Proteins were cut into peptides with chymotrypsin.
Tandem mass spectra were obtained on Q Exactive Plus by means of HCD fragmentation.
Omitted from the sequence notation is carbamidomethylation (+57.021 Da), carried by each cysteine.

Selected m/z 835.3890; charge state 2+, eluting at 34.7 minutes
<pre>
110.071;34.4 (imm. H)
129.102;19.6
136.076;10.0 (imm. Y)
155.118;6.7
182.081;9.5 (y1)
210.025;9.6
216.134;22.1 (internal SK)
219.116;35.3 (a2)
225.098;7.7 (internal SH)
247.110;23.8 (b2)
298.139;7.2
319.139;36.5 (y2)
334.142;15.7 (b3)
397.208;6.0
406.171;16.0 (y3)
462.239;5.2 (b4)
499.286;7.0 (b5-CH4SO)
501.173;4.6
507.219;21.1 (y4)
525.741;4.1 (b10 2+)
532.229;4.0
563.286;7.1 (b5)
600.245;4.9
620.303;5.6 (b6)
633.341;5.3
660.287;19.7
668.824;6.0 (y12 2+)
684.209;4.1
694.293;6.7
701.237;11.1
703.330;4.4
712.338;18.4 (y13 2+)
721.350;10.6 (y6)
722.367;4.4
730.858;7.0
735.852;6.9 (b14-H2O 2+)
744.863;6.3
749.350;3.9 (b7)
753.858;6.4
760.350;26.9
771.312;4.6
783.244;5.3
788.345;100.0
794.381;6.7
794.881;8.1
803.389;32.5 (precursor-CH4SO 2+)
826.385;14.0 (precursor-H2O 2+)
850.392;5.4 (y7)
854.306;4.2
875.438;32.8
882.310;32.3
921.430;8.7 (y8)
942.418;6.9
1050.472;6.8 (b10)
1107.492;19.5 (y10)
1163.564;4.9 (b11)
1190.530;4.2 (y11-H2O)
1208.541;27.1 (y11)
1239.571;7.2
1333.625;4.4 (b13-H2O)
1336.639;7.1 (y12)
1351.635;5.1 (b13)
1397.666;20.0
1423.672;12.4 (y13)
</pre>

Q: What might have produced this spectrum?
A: M[+15.9949]VSKTGEAETITSHY, 0.99

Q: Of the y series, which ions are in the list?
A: y1, y2, y3, y4, y6, y7, y8, y10, y11, y12 and y13.